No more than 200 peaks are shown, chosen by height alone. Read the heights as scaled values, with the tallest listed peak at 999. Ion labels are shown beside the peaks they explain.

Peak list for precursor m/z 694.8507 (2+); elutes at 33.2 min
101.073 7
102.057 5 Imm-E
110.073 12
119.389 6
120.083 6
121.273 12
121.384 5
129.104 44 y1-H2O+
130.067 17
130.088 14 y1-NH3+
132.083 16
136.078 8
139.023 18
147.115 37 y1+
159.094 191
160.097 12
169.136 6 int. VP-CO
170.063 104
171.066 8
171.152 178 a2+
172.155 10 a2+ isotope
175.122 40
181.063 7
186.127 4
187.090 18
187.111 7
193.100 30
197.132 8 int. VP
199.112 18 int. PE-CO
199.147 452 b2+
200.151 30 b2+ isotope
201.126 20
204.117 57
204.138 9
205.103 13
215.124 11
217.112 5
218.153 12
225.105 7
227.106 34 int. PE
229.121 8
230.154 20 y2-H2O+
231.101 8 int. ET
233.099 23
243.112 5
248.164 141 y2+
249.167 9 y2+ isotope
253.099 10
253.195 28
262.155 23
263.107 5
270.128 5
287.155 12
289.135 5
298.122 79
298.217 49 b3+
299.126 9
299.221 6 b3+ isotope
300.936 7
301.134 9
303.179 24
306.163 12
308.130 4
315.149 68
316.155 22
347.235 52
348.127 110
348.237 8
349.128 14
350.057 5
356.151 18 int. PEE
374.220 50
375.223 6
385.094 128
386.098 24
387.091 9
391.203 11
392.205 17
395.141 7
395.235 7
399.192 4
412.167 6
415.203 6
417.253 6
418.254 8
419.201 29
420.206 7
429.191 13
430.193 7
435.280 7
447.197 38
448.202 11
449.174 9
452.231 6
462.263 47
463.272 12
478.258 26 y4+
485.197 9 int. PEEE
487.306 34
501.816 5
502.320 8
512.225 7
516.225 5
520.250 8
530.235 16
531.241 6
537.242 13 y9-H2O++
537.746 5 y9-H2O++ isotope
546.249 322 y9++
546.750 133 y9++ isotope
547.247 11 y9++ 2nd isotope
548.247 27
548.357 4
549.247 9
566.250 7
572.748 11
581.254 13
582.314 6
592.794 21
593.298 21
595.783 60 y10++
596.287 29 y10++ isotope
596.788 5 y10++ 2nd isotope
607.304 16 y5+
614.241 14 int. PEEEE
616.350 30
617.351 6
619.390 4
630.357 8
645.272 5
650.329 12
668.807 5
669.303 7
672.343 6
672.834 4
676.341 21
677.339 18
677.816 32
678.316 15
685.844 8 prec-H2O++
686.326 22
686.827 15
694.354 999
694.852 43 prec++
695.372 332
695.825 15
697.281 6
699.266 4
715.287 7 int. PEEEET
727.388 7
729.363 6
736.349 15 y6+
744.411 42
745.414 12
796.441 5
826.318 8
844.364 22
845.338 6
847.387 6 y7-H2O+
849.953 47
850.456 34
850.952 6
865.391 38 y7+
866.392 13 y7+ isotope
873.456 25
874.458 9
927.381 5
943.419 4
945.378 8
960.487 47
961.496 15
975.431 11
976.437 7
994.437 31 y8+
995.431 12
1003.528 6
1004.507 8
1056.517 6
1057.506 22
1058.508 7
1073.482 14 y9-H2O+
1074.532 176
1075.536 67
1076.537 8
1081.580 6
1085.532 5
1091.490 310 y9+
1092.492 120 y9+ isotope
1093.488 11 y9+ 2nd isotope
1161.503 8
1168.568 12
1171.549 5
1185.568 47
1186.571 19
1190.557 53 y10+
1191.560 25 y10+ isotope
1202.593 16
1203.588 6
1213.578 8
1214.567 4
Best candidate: VVVPEEEETETK (firm, 99%)
PTMs: none
Theoretical neutral mass: 1387.6719 Da
Mass error: +10.8 ppm
Explained intensity: 36%
Cleavages seen: 9 of 11
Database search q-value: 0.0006
Residues the ladder does not order: T9-E10

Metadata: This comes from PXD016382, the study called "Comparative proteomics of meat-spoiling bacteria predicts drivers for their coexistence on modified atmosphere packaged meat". Sample details: material: bacterial cells; medium: meat simulation medium; time: exponential growth phase. Digestion enzyme: trypsin. Instrument and fragmentation method: Q Exactive HF-X, HCD.